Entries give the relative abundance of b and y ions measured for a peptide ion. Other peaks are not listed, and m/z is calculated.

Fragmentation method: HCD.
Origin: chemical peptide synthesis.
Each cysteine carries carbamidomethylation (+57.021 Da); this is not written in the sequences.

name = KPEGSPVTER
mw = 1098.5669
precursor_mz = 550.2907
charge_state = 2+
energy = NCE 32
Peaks
175.12 <17>(y1) 226.15 <19>(b2) 304.16 <2>(y2) 355.20 <7>(b3) 486.24 <67>(y9++)
499.25 <6>(b5) 601.33 <24>(y5) 688.36 <2>(y6) 745.38 <41>(y7) 874.43 <50>(y8)
925.46 <6>(b9) 971.48 <100>(y9)

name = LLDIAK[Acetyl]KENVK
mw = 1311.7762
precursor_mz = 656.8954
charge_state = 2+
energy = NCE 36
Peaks
147.11 <35>(y1) 227.18 <48>(b2) 246.18 <9>(y2) 342.20 <100>(b3) 360.22 <17>(y3)
394.24 <8>(y6++) 429.76 <24>(y7++) 486.30 <25>(y8++) 489.27 <31>(y4) 526.32 <2>(b5)
543.81 <24>(y9++) 600.35 <30>(y10++) 617.36 <54>(y5) 787.47 <44>(y6) 858.50 <82>(y7)
953.57 <3>(b8) 971.59 <27>(y8) 1086.62 <71>(y9) 1166.68 <3>(b10)

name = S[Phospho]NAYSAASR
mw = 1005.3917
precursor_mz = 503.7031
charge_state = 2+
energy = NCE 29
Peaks
175.12 <4>(y1) 262.15 <3>(y2) 282.05 <10>(b2) 333.19 <7>(y3) 353.09 <9>(b3)
404.23 <13>(y4) 491.26 <57>(y5) 654.32 <100>(y6) 725.36 <18>(y7) 839.40 <2>(y8)

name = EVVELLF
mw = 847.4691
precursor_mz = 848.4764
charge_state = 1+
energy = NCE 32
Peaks
166.09 <4>(y1) 229.12 <100>(b2) 279.17 <14>(y2) 328.19 <43>(b3) 457.23 <81>(b4)
570.31 <32>(b5)

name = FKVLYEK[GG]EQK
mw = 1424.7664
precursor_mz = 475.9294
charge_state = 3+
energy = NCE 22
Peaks
147.11 <43>(y1) 275.17 <36>(y2) 276.17 <56>(b2) 323.68 <34>(y4++) 326.20 <16>(b5++)
375.24 <23>(b3) 388.20 <23>(y5++) 390.72 <37>(b6++) 404.21 <43>(y3) 469.73 <89>(y6++)
488.32 <63>(b4) 511.79 <37>(b7++) 526.27 <34>(y7++) 575.81 <100>(y8++) 576.31 <95>(b8++)
639.86 <59>(y9++) 640.34 <60>(b9++) 646.35 <88>(y4) 651.39 <40>(b5) 775.39 <40>(y5)
780.43 <21>(b6) 938.46 <22>(y6) 1051.54 <2>(y7) 1151.61 <3>(b8)

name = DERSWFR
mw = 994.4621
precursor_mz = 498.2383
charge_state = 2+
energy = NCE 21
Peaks
175.12 <3>(y1) 376.20 <7>(y5++) 440.72 <100>(y6++) 595.30 <2>(y4) 821.36 <3>(b6)